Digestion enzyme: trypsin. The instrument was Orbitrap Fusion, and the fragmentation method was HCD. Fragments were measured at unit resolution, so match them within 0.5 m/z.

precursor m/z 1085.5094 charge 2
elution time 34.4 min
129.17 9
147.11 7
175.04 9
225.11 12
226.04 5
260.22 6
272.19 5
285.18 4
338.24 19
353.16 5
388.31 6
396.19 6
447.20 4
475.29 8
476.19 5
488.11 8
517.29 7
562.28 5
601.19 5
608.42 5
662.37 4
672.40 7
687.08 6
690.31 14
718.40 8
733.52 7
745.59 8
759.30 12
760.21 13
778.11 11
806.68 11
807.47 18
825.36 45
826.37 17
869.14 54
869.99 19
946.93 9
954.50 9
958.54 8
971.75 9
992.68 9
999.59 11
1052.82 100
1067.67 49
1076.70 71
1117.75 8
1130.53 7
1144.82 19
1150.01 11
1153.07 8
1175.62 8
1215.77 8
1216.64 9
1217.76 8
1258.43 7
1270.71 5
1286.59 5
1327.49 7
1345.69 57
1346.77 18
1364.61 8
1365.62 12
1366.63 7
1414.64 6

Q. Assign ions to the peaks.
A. 147.11 y1 +K, 260.22 y2 +L, 388.31 y3 +Q, 517.29 y4 +E, 745.59 y6 +EV, 1216.64 y10, 1345.69 y11 +E, 225.11 b2 +SH, 338.24 b3 +I, 475.29 b4 +H, 562.28 b5 +S, 690.31 b6 +Q, 825.36 b7 +C[+31.9898], 954.50 b8 +E, 778.11 b13(2+), 129.17 y1-H2O, 672.40 b6-H2O, 807.47 b7-H2O, 447.20 a4, 662.37 a6, 1076.70 precursor-H2O(2+), 826.37 b7 13C, 1217.76 y10 13C, 1346.77 y11 13C

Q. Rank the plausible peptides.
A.
* SHIHSQC[+31.9898]EELQTEVEQLK (good)

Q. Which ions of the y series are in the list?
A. y1, y2, y3, y4, y6, y10 and y11.